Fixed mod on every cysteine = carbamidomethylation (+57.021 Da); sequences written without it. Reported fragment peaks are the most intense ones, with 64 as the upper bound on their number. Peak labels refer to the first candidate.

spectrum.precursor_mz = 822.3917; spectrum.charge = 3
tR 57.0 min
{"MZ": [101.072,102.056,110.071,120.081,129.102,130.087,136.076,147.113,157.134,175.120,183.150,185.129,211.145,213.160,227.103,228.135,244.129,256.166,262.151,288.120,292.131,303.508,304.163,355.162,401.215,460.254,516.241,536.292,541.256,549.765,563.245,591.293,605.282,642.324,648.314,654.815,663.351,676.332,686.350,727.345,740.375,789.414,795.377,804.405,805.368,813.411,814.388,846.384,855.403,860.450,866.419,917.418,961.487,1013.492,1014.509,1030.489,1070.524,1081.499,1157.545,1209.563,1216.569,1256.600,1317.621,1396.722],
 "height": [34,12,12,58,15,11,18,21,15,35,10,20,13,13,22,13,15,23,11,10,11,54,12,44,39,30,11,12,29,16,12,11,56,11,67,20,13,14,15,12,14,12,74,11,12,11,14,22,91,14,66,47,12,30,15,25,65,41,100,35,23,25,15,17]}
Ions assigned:
imm. Q: 101.072
imm. E: 102.056
imm. H: 110.071
imm. F: 120.081
y1: 175.120
b2: 213.160
internal-PE: 227.103
internal-QV: 228.135
internal-VSG: 244.129
internal-SGF: 292.131
y2: 304.163
internal-PEQ: 355.162
y4: 460.254
b10²⁺: 541.256
y5: 591.293
b11²⁺: 605.282
y6: 648.314
b12²⁺: 654.815
b7: 740.375
y7: 795.377
b8: 855.403
y8: 866.419
y9: 1013.492
y10: 1070.524
b10: 1081.499
y11: 1157.545
b11: 1209.563
y12: 1256.600
First choice: VLEHGGFDPEQVSGFAFGMGVER, confident, 99%
PTMs: none
Theoretical neutral mass: 2464.1481 Da
Share of listed intensity explained: 62%
Protein match: Phenylalanine--tRNA ligase alpha subunit (pheS, A0ABT6TCX2)
Protein positions: 294-316
Residues whose order the peaks leave open: V1-L2, E3-F7, P9-E10, G20-V21

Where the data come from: Sample species: Cohnella sp. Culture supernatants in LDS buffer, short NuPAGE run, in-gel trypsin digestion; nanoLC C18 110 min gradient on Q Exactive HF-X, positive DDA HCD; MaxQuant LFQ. Sample conditions: strain: 56 VKM B-36720; genome: JAZDQE000000000; material: culture supernatant (secretome); extract: in-gel tryptic digest. Digestion enzyme: trypsin. Fragmentation method: HCD.